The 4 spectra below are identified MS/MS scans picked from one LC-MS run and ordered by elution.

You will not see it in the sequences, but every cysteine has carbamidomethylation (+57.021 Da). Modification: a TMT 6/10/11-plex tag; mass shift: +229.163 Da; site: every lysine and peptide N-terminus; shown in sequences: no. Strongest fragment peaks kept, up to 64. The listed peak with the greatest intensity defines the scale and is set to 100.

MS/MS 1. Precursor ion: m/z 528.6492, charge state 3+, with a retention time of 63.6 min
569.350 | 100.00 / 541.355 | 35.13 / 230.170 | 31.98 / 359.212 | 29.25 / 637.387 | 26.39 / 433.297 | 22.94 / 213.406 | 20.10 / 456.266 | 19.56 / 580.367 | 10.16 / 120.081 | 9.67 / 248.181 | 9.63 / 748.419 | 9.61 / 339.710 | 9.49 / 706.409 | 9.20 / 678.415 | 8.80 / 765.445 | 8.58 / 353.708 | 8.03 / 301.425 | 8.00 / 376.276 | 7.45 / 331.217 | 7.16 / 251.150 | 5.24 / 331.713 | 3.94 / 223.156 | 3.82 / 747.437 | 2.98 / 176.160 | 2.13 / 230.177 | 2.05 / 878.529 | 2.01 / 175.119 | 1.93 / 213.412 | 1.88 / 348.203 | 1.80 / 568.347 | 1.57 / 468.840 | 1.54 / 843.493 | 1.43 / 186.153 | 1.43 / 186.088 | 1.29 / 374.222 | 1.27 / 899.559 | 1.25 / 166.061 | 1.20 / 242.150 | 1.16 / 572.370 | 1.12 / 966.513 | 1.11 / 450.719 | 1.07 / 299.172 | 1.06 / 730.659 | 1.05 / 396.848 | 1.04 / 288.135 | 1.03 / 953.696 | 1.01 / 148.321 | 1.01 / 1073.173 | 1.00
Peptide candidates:
* EPLHLQGFGK	very high, 99%
Calculated monoisotopic mass: 1582.9237 Da | Share of listed intensity explained: 82% | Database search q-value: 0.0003
Fragment assignments:
569.350 | 100.00 (b3) / 541.355 | 35.13 (a3) / 230.170 | 31.98 (intact tag) / 359.212 | 29.25 (b1) / 637.387 | 26.39 (y4) / 433.297 | 22.94 (y2) / 213.406 | 20.10 (?) / 456.266 | 19.56 (b2) / 580.367 | 10.16 (y3) / 120.081 | 9.67 (imm(F)) / 248.181 | 9.63 (?) / 748.419 | 9.61 (y5-NH3) / 339.710 | 9.49 (?) / 706.409 | 9.20 (b4) / 678.415 | 8.80 (a4) / 765.445 | 8.58 (y5) / 353.708 | 8.03 (b4 2+) / 301.425 | 8.00 (?) / 376.276 | 7.45 (y1) / 331.217 | 7.16 (a1) / 251.150 | 5.24 (int(LH)) / 331.713 | 3.94 (?) / 223.156 | 3.82 (int(LH-CO)) / 747.437 | 2.98 (?) / 176.160 | 2.13 (?) / 230.177 | 2.05 (?) / 878.529 | 2.01 (y6) / 175.119 | 1.93 (?) / 213.412 | 1.88 (?) / 348.203 | 1.80 (int(PLH)) / 568.347 | 1.57 (?) / 468.840 | 1.54 (?) / 843.493 | 1.43 (?) / 186.153 | 1.43 (?) / 186.088 | 1.29 (int(QG)) / 374.222 | 1.27 (?) / 899.559 | 1.25 (?) / 166.061 | 1.20 (?) / 242.150 | 1.16 (int(LQ)) / 572.370 | 1.12 (?) / 966.513 | 1.11 (?) / 450.719 | 1.07 (?) / 299.172 | 1.06 (int(LQG)) / 730.659 | 1.05 (?) / 396.848 | 1.04 (?) / 288.135 | 1.03 (?) / 953.696 | 1.01 (?) / 148.321 | 1.01 (?) / 1073.173 | 1.00 (?)

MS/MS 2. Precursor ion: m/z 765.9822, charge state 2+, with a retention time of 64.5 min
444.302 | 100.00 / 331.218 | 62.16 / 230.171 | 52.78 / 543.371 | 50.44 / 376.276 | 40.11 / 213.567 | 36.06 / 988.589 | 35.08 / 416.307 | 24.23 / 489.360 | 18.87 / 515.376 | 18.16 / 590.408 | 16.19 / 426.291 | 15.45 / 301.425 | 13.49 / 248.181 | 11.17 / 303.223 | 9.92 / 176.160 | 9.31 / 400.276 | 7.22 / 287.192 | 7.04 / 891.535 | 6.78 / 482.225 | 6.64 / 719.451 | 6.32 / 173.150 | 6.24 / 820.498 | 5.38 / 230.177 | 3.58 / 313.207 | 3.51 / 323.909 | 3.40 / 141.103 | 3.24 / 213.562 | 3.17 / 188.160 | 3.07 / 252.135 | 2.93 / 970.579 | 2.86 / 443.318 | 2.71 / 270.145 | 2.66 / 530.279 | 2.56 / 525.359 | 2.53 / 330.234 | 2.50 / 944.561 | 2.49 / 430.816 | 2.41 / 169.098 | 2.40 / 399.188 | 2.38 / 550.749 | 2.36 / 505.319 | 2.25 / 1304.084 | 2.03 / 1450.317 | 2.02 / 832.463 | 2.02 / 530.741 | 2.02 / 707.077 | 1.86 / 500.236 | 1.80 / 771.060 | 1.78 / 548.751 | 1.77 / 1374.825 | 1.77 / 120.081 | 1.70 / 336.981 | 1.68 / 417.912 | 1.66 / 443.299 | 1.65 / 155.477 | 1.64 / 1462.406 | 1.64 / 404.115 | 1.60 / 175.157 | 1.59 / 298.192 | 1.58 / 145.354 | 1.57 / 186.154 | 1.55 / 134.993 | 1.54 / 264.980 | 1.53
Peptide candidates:
* TLVPATETIK	very high, 99%
Calculated monoisotopic mass: 1529.9434 Da | Share of listed intensity explained: 74% | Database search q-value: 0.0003
Fragment assignments:
444.302 | 100.00 (b2) / 331.218 | 62.16 (b1) / 230.171 | 52.78 (intact tag) / 543.371 | 50.44 (b3) / 376.276 | 40.11 (y1) / 213.567 | 36.06 (?) / 988.589 | 35.08 (y7) / 416.307 | 24.23 (a2) / 489.360 | 18.87 (y2) / 515.376 | 18.16 (a3) / 590.408 | 16.19 (y3) / 426.291 | 15.45 (b2-H2O) / 301.425 | 13.49 (?) / 248.181 | 11.17 (?) / 303.223 | 9.92 (a1) / 176.160 | 9.31 (?) / 400.276 | 7.22 (?) / 287.192 | 7.04 (?) / 891.535 | 6.78 (y6) / 482.225 | 6.64 (?) / 719.451 | 6.32 (y4) / 173.150 | 6.24 (?) / 820.498 | 5.38 (y5) / 230.177 | 3.58 (?) / 313.207 | 3.51 (?) / 323.909 | 3.40 (?) / 141.103 | 3.24 (int(PA-CO)) / 213.562 | 3.17 (?) / 188.160 | 3.07 (?) / 252.135 | 2.93 (int(PAT-H2O)) / 970.579 | 2.86 (y7-H2O) / 443.318 | 2.71 (?) / 270.145 | 2.66 (int(PAT)) / 530.279 | 2.56 (?) / 525.359 | 2.53 (b3-H2O) / 330.234 | 2.50 (?) / 944.561 | 2.49 (?) / 430.816 | 2.41 (?) / 169.098 | 2.40 (int(PA)) / 399.188 | 2.38 (int(PATE)) / 550.749 | 2.36 (?) / 505.319 | 2.25 (?) / 1304.084 | 2.03 (?) / 1450.317 | 2.02 (?) / 832.463 | 2.02 (?) / 530.741 | 2.02 (?) / 707.077 | 1.86 (?) / 500.236 | 1.80 (int(PATET)) / 771.060 | 1.78 (?) / 548.751 | 1.77 (?) / 1374.825 | 1.77 (?) / 120.081 | 1.70 (?) / 336.981 | 1.68 (?) / 417.912 | 1.66 (?) / 443.299 | 1.65 (?) / 155.477 | 1.64 (?) / 1462.406 | 1.64 (?) / 404.115 | 1.60 (?) / 175.157 | 1.59 (?) / 298.192 | 1.58 (?) / 145.354 | 1.57 (?) / 186.154 | 1.55 (?) / 134.993 | 1.54 (?) / 264.980 | 1.53 (?)

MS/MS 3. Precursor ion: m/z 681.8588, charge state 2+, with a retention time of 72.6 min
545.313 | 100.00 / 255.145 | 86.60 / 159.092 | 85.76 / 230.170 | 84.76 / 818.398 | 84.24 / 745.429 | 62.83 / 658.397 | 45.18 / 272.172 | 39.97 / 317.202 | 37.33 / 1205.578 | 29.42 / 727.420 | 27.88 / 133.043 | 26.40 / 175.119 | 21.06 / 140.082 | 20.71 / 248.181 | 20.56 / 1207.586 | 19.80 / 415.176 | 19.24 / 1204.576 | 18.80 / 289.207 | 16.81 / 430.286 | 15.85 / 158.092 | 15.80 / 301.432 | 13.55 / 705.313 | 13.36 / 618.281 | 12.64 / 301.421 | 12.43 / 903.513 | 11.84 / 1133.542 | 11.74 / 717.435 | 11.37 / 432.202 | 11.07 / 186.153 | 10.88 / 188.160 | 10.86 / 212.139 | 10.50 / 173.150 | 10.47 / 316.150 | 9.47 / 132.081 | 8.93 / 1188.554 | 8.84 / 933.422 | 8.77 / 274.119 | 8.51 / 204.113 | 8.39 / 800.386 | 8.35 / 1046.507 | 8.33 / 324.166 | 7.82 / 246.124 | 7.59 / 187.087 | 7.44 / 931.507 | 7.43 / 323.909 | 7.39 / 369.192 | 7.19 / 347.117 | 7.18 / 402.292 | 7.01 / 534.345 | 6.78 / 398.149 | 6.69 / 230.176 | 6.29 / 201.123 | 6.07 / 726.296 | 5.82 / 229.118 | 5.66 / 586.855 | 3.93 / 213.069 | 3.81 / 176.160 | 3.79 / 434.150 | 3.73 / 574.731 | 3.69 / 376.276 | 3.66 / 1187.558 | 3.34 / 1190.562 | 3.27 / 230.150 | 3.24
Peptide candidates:
* SLDLSWCPR	very high, 99%
Calculated monoisotopic mass: 1361.6965 Da | Share of listed intensity explained: 75% | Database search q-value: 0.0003
Fragment assignments:
545.313 | 100.00 (b3) / 255.145 | 86.60 (y2-NH3) / 159.092 | 85.76 (imm(W)) / 230.170 | 84.76 (intact tag) / 818.398 | 84.24 (y6) / 745.429 | 62.83 (b5) / 658.397 | 45.18 (b4) / 272.172 | 39.97 (y2) / 317.202 | 37.33 (b1) / 1205.578 | 29.42 (?) / 727.420 | 27.88 (b5-H2O) / 133.043 | 26.40 (imm(C(cam))) / 175.119 | 21.06 (y1) / 140.082 | 20.71 (?) / 248.181 | 20.56 (?) / 1207.586 | 19.80 (?) / 415.176 | 19.24 (y3-NH3) / 1204.576 | 18.80 (?) / 289.207 | 16.81 (a1) / 430.286 | 15.85 (b2) / 158.092 | 15.80 (y1-NH3) / 301.432 | 13.55 (?) / 705.313 | 13.36 (y5) / 618.281 | 12.64 (y4) / 301.421 | 12.43 (?) / 903.513 | 11.84 (a6) / 1133.542 | 11.74 (?) / 717.435 | 11.37 (a5) / 432.202 | 11.07 (y3) / 186.153 | 10.88 (?) / 188.160 | 10.86 (?) / 212.139 | 10.50 (?) / 173.150 | 10.47 (?) / 316.150 | 9.47 (int(DLS)) / 132.081 | 8.93 (?) / 1188.554 | 8.84 (?) / 933.422 | 8.77 (y7) / 274.119 | 8.51 (int(SW)) / 204.113 | 8.39 (?) / 800.386 | 8.35 (y6-H2O) / 1046.507 | 8.33 (y8) / 324.166 | 7.82 (?) / 246.124 | 7.59 (int(SW-CO)) / 187.087 | 7.44 (?) / 931.507 | 7.43 (b6) / 323.909 | 7.39 (?) / 369.192 | 7.19 (?) / 347.117 | 7.18 (int(WC)) / 402.292 | 7.01 (a2) / 534.345 | 6.78 (?) / 398.149 | 6.69 (?) / 230.176 | 6.29 (?) / 201.123 | 6.07 (int(LS)) / 726.296 | 5.82 (?) / 229.118 | 5.66 (int(LD)) / 586.855 | 3.93 (?) / 213.069 | 3.81 (?) / 176.160 | 3.79 (?) / 434.150 | 3.73 (int(SWC)) / 574.731 | 3.69 (?) / 376.276 | 3.66 (?) / 1187.558 | 3.34 (?) / 1190.562 | 3.27 (?) / 230.150 | 3.24 (?)

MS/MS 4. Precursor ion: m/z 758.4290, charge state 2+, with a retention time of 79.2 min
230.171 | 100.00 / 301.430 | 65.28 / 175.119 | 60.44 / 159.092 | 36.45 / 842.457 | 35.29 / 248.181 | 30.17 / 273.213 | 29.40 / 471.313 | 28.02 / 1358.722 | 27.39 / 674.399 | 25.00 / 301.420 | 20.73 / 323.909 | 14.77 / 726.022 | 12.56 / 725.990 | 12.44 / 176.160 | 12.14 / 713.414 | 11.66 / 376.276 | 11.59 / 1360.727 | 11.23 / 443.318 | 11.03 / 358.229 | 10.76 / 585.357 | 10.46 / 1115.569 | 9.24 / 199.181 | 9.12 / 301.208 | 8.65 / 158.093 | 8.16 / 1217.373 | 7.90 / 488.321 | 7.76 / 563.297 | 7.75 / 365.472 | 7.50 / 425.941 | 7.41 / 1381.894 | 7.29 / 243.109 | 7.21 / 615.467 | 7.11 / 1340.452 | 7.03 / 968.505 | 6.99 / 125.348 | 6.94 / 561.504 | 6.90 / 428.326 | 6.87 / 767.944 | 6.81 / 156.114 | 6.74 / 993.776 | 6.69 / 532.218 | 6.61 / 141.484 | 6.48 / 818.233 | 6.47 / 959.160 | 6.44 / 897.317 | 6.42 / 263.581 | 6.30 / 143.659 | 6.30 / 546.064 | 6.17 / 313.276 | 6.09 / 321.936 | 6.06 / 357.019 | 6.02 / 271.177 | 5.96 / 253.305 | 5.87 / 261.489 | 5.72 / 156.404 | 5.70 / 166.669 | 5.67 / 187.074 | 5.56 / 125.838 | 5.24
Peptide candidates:
* AGLNQEWSLIR	very high, 99%
Calculated monoisotopic mass: 1514.8408 Da | Share of listed intensity explained: 48% | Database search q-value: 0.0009
Fragment assignments:
230.171 | 100.00 (intact tag) / 301.430 | 65.28 (?) / 175.119 | 60.44 (y1) / 159.092 | 36.45 (imm(W)) / 842.457 | 35.29 (b6) / 248.181 | 30.17 (?) / 273.213 | 29.40 (a1) / 471.313 | 28.02 (b3) / 1358.722 | 27.39 (?) / 674.399 | 25.00 (y5) / 301.420 | 20.73 (?) / 323.909 | 14.77 (?) / 726.022 | 12.56 (?) / 725.990 | 12.44 (?) / 176.160 | 12.14 (?) / 713.414 | 11.66 (b5) / 376.276 | 11.59 (?) / 1360.727 | 11.23 (?) / 443.318 | 11.03 (a3) / 358.229 | 10.76 (b2) / 585.357 | 10.46 (b4) / 1115.569 | 9.24 (b8) / 199.181 | 9.12 (?) / 301.208 | 8.65 (b1) / 158.093 | 8.16 (y1-NH3) / 1217.373 | 7.90 (?) / 488.321 | 7.76 (y4) / 563.297 | 7.75 (?) / 365.472 | 7.50 (?) / 425.941 | 7.41 (?) / 1381.894 | 7.29 (?) / 243.109 | 7.21 (?) / 615.467 | 7.11 (?) / 1340.452 | 7.03 (?) / 968.505 | 6.99 (?) / 125.348 | 6.94 (?) / 561.504 | 6.90 (?) / 428.326 | 6.87 (?) / 767.944 | 6.81 (?) / 156.114 | 6.74 (?) / 993.776 | 6.69 (?) / 532.218 | 6.61 (?) / 141.484 | 6.48 (?) / 818.233 | 6.47 (?) / 959.160 | 6.44 (?) / 897.317 | 6.42 (?) / 263.581 | 6.30 (?) / 143.659 | 6.30 (?) / 546.064 | 6.17 (?) / 313.276 | 6.09 (?) / 321.936 | 6.06 (?) / 357.019 | 6.02 (?) / 271.177 | 5.96 (y2-NH3) / 253.305 | 5.87 (?) / 261.489 | 5.72 (?) / 156.404 | 5.70 (?) / 166.669 | 5.67 (?) / 187.074 | 5.56 (?) / 125.838 | 5.24 (?)

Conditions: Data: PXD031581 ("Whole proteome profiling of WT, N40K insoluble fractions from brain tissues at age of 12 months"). Origin (species): Mus musculus. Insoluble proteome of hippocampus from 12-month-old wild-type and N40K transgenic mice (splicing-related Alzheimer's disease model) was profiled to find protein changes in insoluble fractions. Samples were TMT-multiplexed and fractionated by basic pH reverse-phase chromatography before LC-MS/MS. Conditions of this sample: run type: fraction series; material: hippocampus; time: 12 months of age; extract: RIPA-insoluble fraction (8 M urea, 2% SDS); tmt mix: wild type and N40K transgenic; fraction: 15. Digestion protease: trypsin. Acquired on Q Exactive HF with HCD.